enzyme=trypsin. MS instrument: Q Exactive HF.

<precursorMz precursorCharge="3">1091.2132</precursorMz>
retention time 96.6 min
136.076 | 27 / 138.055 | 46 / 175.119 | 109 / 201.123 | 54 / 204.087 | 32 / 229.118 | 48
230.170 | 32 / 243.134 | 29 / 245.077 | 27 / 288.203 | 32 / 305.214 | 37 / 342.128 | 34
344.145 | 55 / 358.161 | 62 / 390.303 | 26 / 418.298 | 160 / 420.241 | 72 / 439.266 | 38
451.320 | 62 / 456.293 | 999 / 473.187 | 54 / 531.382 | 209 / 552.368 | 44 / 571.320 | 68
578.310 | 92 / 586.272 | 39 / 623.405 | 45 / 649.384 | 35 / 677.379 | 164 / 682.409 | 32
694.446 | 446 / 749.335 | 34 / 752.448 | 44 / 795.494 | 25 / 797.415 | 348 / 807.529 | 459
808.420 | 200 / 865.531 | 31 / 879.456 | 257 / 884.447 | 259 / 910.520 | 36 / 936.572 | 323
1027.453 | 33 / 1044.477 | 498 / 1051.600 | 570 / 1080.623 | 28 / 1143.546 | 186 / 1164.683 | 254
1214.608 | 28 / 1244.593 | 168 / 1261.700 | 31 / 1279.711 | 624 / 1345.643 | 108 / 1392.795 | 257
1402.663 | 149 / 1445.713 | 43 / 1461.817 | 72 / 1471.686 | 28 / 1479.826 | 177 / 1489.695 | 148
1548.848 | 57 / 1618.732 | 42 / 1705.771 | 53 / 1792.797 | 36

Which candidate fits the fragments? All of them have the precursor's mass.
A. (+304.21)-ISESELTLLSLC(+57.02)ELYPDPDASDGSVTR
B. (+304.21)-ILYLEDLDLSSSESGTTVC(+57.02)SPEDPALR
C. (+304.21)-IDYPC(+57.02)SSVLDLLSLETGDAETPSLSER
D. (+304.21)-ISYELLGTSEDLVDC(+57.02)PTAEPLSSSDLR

B.

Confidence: almost certain
What each peak is: 175.12 (y1) | 288.20 (y2) | 456.29 (y4) | 571.32 (y5) | 797.42 (y7) | 884.45 (y8) | 1044.48 (y9) | 1143.55 (y10) | 1244.59 (y11) | 1345.64 (y12) | 1402.66 (y13) | 1489.70 (y14) | 1618.73 (y15) | 1705.77 (y16) | 1792.80 (y17) | 418.30 (b1) | 531.38 (b2) | 694.45 (b3) | 807.53 (b4) | 936.57 (b5) | 1051.60 (b6) | 1164.68 (b7) | 1279.71 (b8) | 1392.80 (b9) | 1479.83 (b10) | 439.27 (y4-NH3) | 1027.45 (y9-NH3) | 1471.69 (y14-H2O) | 1261.70 (b8-H2O) | 1461.82 (b10-H2O) | 1548.85 (b11-H2O) | 390.30 (a1) | 201.12 (LS internal) | 229.12 (DL internal) | 243.13 (LE internal) | 245.08 (ED internal) | 342.13 (PED internal) | 344.15 (DLD internal) | 358.16 (LED internal) | 473.19 (EDLD internal) | 136.08 (Y immonium) | 305.21 (cleaved tag)